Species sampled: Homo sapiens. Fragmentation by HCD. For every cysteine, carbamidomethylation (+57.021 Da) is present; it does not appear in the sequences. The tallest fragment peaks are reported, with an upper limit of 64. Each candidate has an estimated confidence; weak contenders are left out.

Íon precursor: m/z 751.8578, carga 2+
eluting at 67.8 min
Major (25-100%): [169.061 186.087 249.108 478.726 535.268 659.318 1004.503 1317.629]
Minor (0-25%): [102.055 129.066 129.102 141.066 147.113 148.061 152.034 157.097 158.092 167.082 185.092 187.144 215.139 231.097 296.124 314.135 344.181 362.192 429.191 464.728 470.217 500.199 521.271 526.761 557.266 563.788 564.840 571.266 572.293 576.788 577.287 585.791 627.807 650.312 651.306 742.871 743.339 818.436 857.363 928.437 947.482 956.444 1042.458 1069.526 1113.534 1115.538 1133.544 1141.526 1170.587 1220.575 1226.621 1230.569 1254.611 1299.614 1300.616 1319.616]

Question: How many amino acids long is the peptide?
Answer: Residue count: 14.

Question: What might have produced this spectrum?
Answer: GQPSEGESRNVLTE
Est. probability: 99%

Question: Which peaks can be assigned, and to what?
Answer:
mz,ion
148.061,y1
249.108,y2
362.192,y3
818.436,y7
947.482,y8
1004.503,y9
1133.544,y10
1220.575,y11
1317.629,y12
659.318,y12++
186.087,b2
1042.458,b10
1141.526,b11
571.266,b11++
1254.611,b12
627.807,b12++
231.097,y2-H2O
344.181,y3-H2O
1115.538,y10-H2O
1299.614,y12-H2O
650.312,y12-H2O++
169.061,b2-NH3
158.092,a2
1113.534,a11
1226.621,a12
743.339,prec-NH3++
157.097,internal PS-CO
167.082,internal PS-H2O
185.092,internal PS
187.144,internal LT-CO
215.139,internal LT
296.124,internal PSE-H2O
314.135,internal PSE
500.199,internal PSEGE
102.055,imm. E
1300.616,y12-H2O 13C

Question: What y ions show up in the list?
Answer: y1, y2, y3, y7, y8, y9, y10, y11 and y12.